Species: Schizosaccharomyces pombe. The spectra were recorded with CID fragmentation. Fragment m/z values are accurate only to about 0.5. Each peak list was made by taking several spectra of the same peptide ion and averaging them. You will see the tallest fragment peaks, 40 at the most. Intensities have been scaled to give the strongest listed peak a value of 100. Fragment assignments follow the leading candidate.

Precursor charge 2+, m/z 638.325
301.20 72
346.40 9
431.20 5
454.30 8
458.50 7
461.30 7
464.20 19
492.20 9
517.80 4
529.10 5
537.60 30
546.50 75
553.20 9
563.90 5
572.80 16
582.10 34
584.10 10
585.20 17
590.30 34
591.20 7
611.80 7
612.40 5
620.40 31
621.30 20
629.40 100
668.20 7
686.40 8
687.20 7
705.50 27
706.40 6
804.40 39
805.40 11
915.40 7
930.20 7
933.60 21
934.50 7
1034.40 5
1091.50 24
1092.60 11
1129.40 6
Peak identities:
346.40: y3
461.30: y4
590.30: y5
705.50: y6
804.40: y7
933.60: y8
1034.40: y9
517.80: y9++
1091.50: y10
546.50: y10++
582.10: y11++
686.40: b7
1129.40: b11
915.40: y8-H2O
572.80: y11-H2O++
454.30: b5-H2O
553.20: b6-H2O
668.20: b7-H2O
629.40: prec-H2O++
591.20: y5 iso1
706.40: y6 iso1
805.40: y7 iso1
934.50: y8 iso1
1092.60: y10 iso1
Candidate: LAGTEVDEDAKK
How sure: confident
Mods: none
Calculated mass: 1274.6354 Da
Organism: Schizosaccharomyces pombe